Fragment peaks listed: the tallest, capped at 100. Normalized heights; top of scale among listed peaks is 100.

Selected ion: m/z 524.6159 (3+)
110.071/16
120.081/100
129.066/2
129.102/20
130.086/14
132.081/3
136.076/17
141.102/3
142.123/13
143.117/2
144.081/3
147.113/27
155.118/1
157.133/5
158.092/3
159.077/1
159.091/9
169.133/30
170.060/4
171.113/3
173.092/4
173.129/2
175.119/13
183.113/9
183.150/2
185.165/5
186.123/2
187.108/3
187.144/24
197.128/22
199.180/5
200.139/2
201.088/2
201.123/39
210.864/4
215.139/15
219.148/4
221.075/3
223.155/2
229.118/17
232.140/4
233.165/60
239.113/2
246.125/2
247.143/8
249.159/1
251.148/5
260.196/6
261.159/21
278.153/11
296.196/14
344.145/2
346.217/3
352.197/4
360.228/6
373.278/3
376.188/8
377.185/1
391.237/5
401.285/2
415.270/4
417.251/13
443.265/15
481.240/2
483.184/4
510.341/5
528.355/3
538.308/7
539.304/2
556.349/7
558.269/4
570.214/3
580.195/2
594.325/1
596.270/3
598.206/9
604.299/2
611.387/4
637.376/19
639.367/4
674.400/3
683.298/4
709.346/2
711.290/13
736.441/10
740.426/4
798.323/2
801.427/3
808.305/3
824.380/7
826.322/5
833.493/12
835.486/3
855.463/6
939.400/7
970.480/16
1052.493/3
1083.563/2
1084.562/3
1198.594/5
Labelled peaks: 147.113 is y1+ +K | 260.196 is y2+ +I | 373.278 is y3+ +I | 187.144 is y3++ | 510.341 is y4+ +H | 611.387 is y5+ +T | 740.426 is y6+ +E | 855.463 is y7+ +D | 970.480 is y8+ +D | 1083.563 is y9+ +I | 1198.594 is y10+ +D | 261.159 is b2+ +IF | 129.102 is y1-H2O+ | 130.086 is y1-NH3+ | 233.165 is a2+ | 344.145 is int. DID | 352.197 is int. THI | 376.188 is int. FLD | 481.240 is int. ETHI | 483.184 is int. DETH | 110.071 is Imm-H | 120.081 is Imm-F
Interpretation: IFLDIDDETHIIK
Probability: 99%
Lower-ranked matches: nothing close
Molecular formula: C72H114N16O23 | Calculated monoisotopic mass: 1570.8243 Da | Mass error: +1.0 ppm | Bond coverage: 11 of 12 | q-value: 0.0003

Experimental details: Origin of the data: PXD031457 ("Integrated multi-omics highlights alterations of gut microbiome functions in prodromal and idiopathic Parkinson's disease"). Recorded for this sample: organism: human gut metagenome; material: feces. Digestion enzyme: trypsin. Which instrument? Q Exactive HF.